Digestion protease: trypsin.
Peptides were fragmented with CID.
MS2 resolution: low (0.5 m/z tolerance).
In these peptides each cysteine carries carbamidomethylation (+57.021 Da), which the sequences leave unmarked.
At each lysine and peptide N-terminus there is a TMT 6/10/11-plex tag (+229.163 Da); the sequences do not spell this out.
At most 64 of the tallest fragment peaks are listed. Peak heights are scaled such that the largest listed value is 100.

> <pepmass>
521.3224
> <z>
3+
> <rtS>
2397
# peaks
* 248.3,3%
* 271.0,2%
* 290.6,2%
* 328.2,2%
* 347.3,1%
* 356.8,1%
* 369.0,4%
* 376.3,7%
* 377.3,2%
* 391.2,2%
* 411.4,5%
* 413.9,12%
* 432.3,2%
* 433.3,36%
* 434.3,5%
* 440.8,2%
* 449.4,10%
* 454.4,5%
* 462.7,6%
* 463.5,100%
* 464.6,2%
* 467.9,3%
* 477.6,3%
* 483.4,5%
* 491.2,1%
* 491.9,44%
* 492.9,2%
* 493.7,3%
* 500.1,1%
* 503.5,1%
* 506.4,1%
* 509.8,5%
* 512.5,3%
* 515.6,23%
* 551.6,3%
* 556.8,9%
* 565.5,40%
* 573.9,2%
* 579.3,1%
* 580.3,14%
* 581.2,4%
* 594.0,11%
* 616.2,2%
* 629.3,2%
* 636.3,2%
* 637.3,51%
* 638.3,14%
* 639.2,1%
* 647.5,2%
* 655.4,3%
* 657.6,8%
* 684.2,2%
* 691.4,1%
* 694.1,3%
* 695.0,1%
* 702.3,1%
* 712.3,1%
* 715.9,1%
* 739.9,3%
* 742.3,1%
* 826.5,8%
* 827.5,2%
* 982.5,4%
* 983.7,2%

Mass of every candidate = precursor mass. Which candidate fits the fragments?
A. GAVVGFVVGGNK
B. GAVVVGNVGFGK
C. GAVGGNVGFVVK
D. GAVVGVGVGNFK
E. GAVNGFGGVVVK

B

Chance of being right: 99%
What each peak is:
y1	376.3
y1 isotope	377.3
b7++	413.9
y2	433.3
y2 isotope	434.3
b8++	463.5
b9++	491.9
precursor-H2O+++	515.6
b10-H2O++ or b10-NH3++	556.8
b10++	565.5
y3	580.3
y3 isotope	581.2
b11++	594.0
y4	637.3
b5	655.4
b7	826.5
b7 isotope	827.5
b9	982.5
b9 isotope	983.7